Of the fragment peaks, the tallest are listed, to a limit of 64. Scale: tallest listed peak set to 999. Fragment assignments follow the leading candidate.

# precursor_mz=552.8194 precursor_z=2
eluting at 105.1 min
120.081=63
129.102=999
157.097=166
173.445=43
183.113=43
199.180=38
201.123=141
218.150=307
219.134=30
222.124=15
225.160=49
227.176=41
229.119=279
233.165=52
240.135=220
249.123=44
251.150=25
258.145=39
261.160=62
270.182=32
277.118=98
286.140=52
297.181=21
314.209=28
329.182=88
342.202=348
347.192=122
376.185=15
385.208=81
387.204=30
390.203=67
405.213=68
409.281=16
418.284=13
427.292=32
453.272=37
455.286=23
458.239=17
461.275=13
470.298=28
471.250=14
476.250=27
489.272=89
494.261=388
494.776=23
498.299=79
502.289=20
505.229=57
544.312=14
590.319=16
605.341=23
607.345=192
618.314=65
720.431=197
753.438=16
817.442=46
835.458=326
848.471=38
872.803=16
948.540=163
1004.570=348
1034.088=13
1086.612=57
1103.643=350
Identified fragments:
| m/z | ion |
|---|---|
| 218.150 | y2 +KA |
| 347.192 | y3 +E |
| 494.261 | y4 +F |
| 607.345 | y5 +I |
| 720.431 | y6 +L |
| 835.458 | y7 +D |
| 948.540 | y8 +I |
| 157.097 | b2 +GV |
| 270.182 | b3 +I |
| 385.208 | b4 +D |
| 201.123 | y2-NH3 |
| 329.182 | y3-H2O |
| 476.250 | y4-H2O |
| 590.319 | y5-NH3 |
| 817.442 | y7-H2O |
| 129.102 | a2 |
| 544.312 | p-NH3++ |
| 199.180 | internal-LI-CO |
| 227.176 | internal-LI |
| 229.119 | internal-ID |
| 233.165 | internal-IF-CO |
| 240.135 | internal-EK-H2O |
| 249.123 | internal-FE-CO |
| 258.145 | internal-EK |
| 261.160 | internal-IF |
| 277.118 | internal-FE |
| 342.202 | internal-IDL |
| 387.204 | internal-FEK-H2O |
| 390.203 | internal-IFE |
| 405.213 | internal-FEK |
| 455.286 | internal-IDLI |
| 489.272 | internal-DLIF |
| 120.081 | Imm-F |
Possible sequences:
1. GVIDLIFEKA	99%
Formula: C52H85N11O15; Theoretical neutral mass: 1103.6227 Da; Matched intensity: 75%; Source protein: Eukaryotic translation initiation factor 4 gamma 1 (EIF4G1, Q04637); Residues: 796-805; Measured neutral mass: 1103.624 Da; Stretches of unproven order: G1-V2, K9-A10

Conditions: organism=Homo sapiens. Which protease was used? None; the peptides were measured undigested. The experiment used Orbitrap Fusion as its mass spectrometer.